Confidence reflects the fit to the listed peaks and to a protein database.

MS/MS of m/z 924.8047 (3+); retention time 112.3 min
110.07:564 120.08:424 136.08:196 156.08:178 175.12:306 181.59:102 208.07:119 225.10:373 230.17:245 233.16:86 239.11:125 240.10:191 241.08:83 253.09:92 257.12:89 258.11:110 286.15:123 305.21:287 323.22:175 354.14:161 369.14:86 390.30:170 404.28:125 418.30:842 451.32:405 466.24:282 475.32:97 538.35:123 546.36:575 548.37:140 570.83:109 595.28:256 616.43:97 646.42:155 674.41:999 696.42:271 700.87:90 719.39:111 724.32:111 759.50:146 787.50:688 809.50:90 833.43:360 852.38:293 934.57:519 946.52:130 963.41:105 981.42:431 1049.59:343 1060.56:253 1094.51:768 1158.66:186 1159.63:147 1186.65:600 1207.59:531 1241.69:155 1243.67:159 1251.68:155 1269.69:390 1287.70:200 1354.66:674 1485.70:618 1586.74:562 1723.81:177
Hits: {"[TMTpro]-LQQLFN[Deamidated]HTMFILEQEEYQR": "99%"}
Elemental formula: C119[13C]7H191N29[15N]2O37S
Error: +0.3 ppm
Explained intensity: 77%
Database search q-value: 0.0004
Observed mass: 2771.392 Da
Order not shown by the fragments: Y17-Q18
Peaks accounted for: 674.41 -> b3, 418.30 -> b1, 1094.51 -> y8, 787.50 -> b4, 1354.66 -> y10, 1485.70 -> y11, 1186.65 -> b7, 546.36 -> b2, 110.07 -> immonium H, 1586.74 -> y12, 1207.59 -> y9, 934.57 -> b5, 981.42 -> y7, 120.08 -> immonium F, 1269.69 -> b8-H2O, 225.10 -> int(N[Deamidated]H-CO), 1049.59 -> b6, 175.12 -> y1, 852.38 -> y6, 305.21 -> whole tag, 466.24 -> y3, 595.28 -> y4, 1287.70 -> b8, 136.08 -> immonium Y, 240.10 -> int(EQ-H2O), 1158.66 -> a7, 1723.81 -> y13, 390.30 -> a1, 354.14 -> int(N[Deamidated]HT), 646.42 -> a3, 759.50 -> a4, 239.11 -> int(HT), 286.15 -> y2-NH3, 724.32 -> y5, 258.11 -> int(EQ), 963.41 -> y7-H2O, 253.09 -> int(N[Deamidated]H), 700.87 -> b9-H2O 2+, 257.12 -> int(QQ)

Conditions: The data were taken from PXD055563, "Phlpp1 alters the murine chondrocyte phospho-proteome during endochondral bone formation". The sample was obtained from Mus musculus. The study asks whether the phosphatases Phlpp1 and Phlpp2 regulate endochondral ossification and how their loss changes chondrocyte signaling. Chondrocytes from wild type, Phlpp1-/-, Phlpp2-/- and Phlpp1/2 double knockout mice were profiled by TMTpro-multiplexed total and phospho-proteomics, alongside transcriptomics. The protein sample was treated with trypsin for digestion. What were the spectra measured on? Orbitrap Fusion Lumos.